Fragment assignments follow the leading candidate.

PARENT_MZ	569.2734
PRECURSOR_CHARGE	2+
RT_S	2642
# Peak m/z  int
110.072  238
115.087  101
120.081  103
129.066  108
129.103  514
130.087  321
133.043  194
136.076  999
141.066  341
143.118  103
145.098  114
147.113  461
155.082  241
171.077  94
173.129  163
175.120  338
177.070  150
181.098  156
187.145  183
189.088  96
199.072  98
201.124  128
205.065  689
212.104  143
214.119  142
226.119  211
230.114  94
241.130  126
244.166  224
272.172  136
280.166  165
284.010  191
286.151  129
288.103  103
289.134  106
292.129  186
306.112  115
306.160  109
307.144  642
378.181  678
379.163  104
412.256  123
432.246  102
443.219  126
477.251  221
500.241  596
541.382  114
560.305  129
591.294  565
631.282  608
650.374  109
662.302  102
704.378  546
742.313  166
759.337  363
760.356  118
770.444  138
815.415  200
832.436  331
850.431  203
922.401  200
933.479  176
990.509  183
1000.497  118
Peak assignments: 129.10 -> y1-H2O, 130.09 -> y1-NH3, 133.04 -> imm. C(cam), 141.07 -> b2-CH4SO, 147.11 -> y1, 177.07 -> a2, 205.07 -> b2, 288.10 -> b3-H2O, 289.13 -> y2-H2O, 306.11 -> b3, 307.14 -> y2, 378.18 -> y3, 477.25 -> y4, 591.29 -> y5, 704.38 -> y6, 815.42 -> y7-NH3, 832.44 -> y7, 933.48 -> y8, 990.51 -> y9
Likeliest peptide: M(+15.99)GTQLNVAC(+57.02)K
Est. probability: 0.99
Modifications: oxidation on M1 and carbamidomethylation on C9
Elemental formula: C45H80N14O16S2
Monoisotopic mass: 1136.5318 Da
Error: +0.4 ppm
Backbone bonds with an ion: 9 of 9
From protein: Unconventional myosin-IXa (MYO9A, B2RTY4)
Residues: 1626-1635
Species: Homo sapiens
Neutral mass: 1136.532 Da
Residues the ladder does not order: none

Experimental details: Taxonomy: Homo sapiens. Sample details: strain: HEK293T; material: cells; method: Q Exactive, data-dependent MS/MS. Proteins were proteolysed with trypsin. Fragmented by HCD.